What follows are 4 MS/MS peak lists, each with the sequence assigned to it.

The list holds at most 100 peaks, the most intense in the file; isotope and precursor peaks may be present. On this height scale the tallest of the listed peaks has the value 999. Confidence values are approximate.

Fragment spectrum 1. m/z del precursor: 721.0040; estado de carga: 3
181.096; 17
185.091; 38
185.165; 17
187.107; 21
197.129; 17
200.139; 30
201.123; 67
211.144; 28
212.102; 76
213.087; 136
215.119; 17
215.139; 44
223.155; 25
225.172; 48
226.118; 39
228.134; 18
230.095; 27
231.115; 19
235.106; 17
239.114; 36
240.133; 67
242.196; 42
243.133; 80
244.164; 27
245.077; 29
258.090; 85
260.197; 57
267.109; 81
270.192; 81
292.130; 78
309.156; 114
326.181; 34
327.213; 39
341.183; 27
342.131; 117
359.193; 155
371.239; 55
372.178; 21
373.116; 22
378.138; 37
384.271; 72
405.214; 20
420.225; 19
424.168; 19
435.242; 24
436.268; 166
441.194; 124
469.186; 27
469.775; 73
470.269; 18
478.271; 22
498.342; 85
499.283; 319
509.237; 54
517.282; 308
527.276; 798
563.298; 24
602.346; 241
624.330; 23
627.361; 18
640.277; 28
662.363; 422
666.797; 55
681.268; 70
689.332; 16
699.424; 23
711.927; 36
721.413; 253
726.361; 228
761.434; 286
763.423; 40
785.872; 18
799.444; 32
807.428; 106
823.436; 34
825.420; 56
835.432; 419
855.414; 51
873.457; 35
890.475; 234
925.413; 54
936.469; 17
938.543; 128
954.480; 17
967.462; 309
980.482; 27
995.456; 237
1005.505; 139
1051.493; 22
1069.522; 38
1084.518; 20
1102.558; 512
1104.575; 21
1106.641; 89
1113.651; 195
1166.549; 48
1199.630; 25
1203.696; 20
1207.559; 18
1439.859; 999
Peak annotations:
m/z 435.242: y3
m/z 563.298: y4
m/z 726.361: y5
m/z 825.420: y6
m/z 954.480: y7
m/z 1166.549: y9
m/z 270.192: b2
m/z 527.276: b4
m/z 624.330: b5
m/z 835.432: b7
m/z 995.456: b8
m/z 371.239: y3-CH4SO
m/z 662.363: y5-CH4SO
m/z 761.434: y6-CH4SO
m/z 890.475: y7-CH4SO
m/z 936.469: y7-H2O
m/z 1005.505: y8-CH4SO
m/z 1051.493: y8-H2O
m/z 1102.558: y9-CH4SO
m/z 242.196: a2
m/z 499.283: a4
m/z 807.428: a7
m/z 967.462: a8
m/z 309.156: int(PPN)
m/z 342.131: int(PDE)
m/z 373.116: int(C(cam)PD)
m/z 405.214: int(YQL)
m/z 469.186: int(C(cam)PPN)
m/z 681.268: int(PPNC(cam)PD)
Candidate: RLPC(cam)PPNC(cam)PDEVYQLM(ox)R
Posterior probability: 99%

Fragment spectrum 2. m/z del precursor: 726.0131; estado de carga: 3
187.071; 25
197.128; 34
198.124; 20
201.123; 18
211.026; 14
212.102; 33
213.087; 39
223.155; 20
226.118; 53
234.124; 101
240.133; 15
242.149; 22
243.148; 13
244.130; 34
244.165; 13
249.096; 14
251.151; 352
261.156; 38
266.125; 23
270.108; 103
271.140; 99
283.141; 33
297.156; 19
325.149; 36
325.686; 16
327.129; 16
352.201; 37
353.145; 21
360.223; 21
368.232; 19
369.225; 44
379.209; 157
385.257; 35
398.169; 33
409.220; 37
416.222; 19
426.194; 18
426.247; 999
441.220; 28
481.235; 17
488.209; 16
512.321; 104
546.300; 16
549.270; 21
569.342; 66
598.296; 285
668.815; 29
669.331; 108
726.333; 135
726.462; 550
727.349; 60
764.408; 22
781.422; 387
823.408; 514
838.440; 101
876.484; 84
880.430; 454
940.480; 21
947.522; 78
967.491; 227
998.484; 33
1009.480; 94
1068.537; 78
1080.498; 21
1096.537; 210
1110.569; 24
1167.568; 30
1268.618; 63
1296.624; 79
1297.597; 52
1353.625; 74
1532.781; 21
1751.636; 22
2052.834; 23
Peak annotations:
m/z 369.225: y3
m/z 426.247: y4
m/z 271.140: y5++
m/z 598.296: y6
m/z 669.331: y7
m/z 823.408: y9
m/z 880.430: y10
m/z 1009.480: y11
m/z 1080.498: y12
m/z 512.321: b4
m/z 569.342: b5
m/z 781.422: b7
m/z 838.440: b8
m/z 967.491: b9
m/z 1096.537: b10
m/z 1167.568: b11
m/z 1296.624: b12
m/z 1353.625: b13
m/z 352.201: y3-NH3
m/z 409.220: y4-NH3
m/z 1068.537: a10
m/z 1268.618: a12
m/z 187.071: int(GE)
m/z 212.102: int(GPG)
m/z 213.087: int(PD)
m/z 226.118: int(PGA)
m/z 270.108: int(GPD)
m/z 283.141: int(GPGA)
m/z 327.129: int(GPDG)
m/z 398.169: int(PGAGD)
Candidate: LRELGPDGEEAEGPGAGDGPPR
Posterior probability: 99%

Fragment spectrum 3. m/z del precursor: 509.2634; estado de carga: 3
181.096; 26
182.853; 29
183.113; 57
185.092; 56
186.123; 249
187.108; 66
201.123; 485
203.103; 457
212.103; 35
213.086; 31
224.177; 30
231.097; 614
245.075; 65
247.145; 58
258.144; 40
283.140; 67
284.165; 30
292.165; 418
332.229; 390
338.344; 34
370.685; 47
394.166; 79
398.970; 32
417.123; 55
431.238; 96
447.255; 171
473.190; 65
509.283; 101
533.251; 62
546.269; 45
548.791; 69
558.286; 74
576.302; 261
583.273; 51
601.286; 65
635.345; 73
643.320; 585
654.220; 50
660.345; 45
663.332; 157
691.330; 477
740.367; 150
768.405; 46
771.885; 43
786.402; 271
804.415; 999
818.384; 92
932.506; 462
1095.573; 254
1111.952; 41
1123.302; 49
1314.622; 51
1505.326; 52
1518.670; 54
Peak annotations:
m/z 332.229: y3
m/z 447.255: y4
m/z 576.302: y5
m/z 691.330: y6
m/z 804.415: y7
m/z 932.506: y8
m/z 1095.573: y9
m/z 663.332: y11++
m/z 201.123: b2
m/z 558.286: y5-H2O
m/z 786.402: y7-H2O
m/z 183.113: b2-H2O
m/z 284.165: b3-H2O
m/z 186.123: int(GK)
m/z 203.103: int(TE-CO)
m/z 213.086: int(TE-H2O)
m/z 231.097: int(TE)
m/z 245.075: int(DE)
m/z 292.165: int(YK)
m/z 417.123: int(DEDG)
m/z 473.190: int(IDED)
Candidate: TVTEYKIDEDGKK
Posterior probability: 99%

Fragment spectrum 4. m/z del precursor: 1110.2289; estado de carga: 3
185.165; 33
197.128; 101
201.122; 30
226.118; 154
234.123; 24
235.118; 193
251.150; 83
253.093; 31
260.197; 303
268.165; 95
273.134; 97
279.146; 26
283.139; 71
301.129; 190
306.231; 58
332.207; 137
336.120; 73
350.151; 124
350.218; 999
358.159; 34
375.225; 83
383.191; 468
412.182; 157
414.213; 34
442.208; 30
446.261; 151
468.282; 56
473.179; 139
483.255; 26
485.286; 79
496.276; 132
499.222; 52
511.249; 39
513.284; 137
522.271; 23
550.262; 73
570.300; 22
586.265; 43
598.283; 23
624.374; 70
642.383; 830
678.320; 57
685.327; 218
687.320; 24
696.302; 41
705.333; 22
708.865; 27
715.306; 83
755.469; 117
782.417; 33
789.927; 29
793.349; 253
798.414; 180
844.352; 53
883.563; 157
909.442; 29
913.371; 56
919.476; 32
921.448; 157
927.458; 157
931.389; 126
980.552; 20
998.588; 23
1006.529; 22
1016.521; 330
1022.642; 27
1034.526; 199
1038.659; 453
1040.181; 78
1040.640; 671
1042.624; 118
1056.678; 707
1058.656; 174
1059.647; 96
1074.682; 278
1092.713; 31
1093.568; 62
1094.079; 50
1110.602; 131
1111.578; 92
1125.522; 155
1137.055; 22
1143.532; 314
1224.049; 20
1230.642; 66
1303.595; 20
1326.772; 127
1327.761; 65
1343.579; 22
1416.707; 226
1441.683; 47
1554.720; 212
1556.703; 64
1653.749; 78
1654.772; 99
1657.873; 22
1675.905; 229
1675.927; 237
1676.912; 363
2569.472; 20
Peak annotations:
m/z 260.197: y2
m/z 375.225: y3
m/z 446.261: y4
m/z 642.383: y6
m/z 755.469: y7
m/z 883.563: y8
m/z 998.588: y9
m/z 1326.772: y12
m/z 789.927: y14++
m/z 1675.905: y15
m/z 1093.568: y20++
m/z 350.218: b3
m/z 513.284: b4
m/z 570.300: b5
m/z 685.327: b6
m/z 798.414: b7
m/z 927.458: b8
m/z 1143.532: b10
m/z 1554.720: b14
m/z 624.374: y6-H2O
m/z 1657.873: y15-H2O
m/z 332.207: b3-H2O
m/z 909.442: b8-H2O
m/z 1125.522: b10-H2O
m/z 185.165: a2
m/z 485.286: a4
m/z 268.165: int(PVA)
m/z 283.139: int(PQG)
m/z 336.120: int(YGD)
m/z 358.159: int(DLE)
m/z 383.191: int(GEVP)
m/z 412.182: int(PQGE)
m/z 414.213: int(LHY)
m/z 473.179: int(HYGD)
m/z 496.276: int(PVADI)
m/z 511.249: int(PQGEV)
m/z 550.262: int(PHDSL)
m/z 678.320: int(PHDSLQ)
m/z 1094.079: y20++ isotope
m/z 1676.912: y15 isotope
Candidate: VLHYGDLEESPQGEVPHDSLQDKLPVADIK
Posterior probability: 99%

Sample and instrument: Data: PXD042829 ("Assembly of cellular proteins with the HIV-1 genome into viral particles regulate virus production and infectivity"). The sample was obtained from Homo sapiens. Proteins were cut into peptides with trypsin. The instrument used was Q Exactive. Multiply charged fragments may be listed at their singly charged m/z, since the data were charge-deconvoluted.